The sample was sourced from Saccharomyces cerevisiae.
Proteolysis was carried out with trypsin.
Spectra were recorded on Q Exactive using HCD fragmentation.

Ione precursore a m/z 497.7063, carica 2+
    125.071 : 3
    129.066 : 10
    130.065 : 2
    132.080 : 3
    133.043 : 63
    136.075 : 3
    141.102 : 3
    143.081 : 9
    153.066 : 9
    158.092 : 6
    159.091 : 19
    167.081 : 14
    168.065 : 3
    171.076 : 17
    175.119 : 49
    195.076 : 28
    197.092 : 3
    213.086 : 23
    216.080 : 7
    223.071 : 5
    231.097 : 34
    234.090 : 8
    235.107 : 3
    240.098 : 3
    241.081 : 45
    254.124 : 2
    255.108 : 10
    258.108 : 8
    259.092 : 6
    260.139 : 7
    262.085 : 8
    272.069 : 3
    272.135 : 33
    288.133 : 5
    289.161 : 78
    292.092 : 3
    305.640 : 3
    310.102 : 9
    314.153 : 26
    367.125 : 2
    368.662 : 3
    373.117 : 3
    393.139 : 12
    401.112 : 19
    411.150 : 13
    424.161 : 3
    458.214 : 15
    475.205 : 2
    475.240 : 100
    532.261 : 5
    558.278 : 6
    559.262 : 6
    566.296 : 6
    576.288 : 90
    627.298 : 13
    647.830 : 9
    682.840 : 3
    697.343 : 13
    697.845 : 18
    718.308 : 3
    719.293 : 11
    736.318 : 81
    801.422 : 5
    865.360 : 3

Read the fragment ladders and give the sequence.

The precursor ion (m/z 497.7063, charge 2+) has a neutral mass of 993.398 Da.

y ions, from the C-terminus, starting at water plus a proton (19.018):
y1 175.119: +156.101 = R
y2 289.161: +114.042 = N
y3 475.240: +186.079 = W
y4 576.288: +101.048 = T
y5 736.318: +160.030 = C(+57.02)
y6 865.360: +129.042 = E
What is left from the last y ion to MH+: 129.05 = E

The peptide that matches is EEC[Carbamidomethyl]TWNR, with a calculated mass of 993.397 Da.

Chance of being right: 0.99
Assignments:
* 175.12 = y1
* 289.16 = y2
* 475.24 = y3
* 576.29 = y4
* 736.32 = y5
* 368.66 = y5^2
* 865.36 = y6
* 259.09 = b2
* 158.09 = y1-NH3
* 272.14 = y2-NH3
* 458.21 = y3-NH3
* 558.28 = y4-H2O
* 559.26 = y4-NH3
* 718.31 = y5-H2O
* 719.29 = y5-NH3
* 241.08 = b2-H2O
* 401.11 = b3-H2O
* 231.10 = a2
* 234.09 = internal C[Carbamidomethyl]T-CO
* 260.14 = internal TW-CO
* 262.09 = internal C[Carbamidomethyl]T
* 288.13 = internal TW
* 133.04 = imm(C(cam))
* 159.09 = imm(W)